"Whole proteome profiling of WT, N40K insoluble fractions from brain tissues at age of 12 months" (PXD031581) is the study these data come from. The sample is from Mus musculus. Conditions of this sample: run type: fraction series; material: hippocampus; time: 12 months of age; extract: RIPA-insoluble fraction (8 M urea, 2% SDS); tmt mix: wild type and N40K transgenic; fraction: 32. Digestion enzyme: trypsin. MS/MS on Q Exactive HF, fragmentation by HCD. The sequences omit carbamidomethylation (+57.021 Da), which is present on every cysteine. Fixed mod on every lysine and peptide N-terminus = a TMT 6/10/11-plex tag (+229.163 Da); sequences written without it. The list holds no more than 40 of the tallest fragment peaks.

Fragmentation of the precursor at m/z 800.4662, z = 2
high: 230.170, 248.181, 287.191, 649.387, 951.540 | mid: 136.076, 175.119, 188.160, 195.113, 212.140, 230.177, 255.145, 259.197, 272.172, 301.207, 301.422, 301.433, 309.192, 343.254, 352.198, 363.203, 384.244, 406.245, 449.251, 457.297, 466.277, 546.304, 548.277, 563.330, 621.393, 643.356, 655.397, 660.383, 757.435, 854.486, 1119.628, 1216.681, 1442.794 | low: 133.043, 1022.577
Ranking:
1) GPPPAPPPPPPPPR - 0.99
Modified residues: only the fixed ones
Theoretical neutral mass: 1598.9136 Da
Precursor error: +2.7 ppm
Intensity explained: 71%
Organism: Mus musculus
Residues the ladder does not order: none
Matched peaks:
175.119: y1
195.113: int(PP)
230.170: cleaved tag
255.145: y2-NH3
259.197: a1
272.172: y2
287.191: b1
352.198: y3-NH3
363.203: int(PPPA)
384.244: b2
449.251: y4-NH3
466.277: y4
546.304: y5-NH3
563.330: y5
621.393: a5
643.356: y6-NH3
649.387: b5
660.383: y6
757.435: y7
854.486: y8
951.540: y9
1022.577: y10
1119.628: y11
1216.681: y12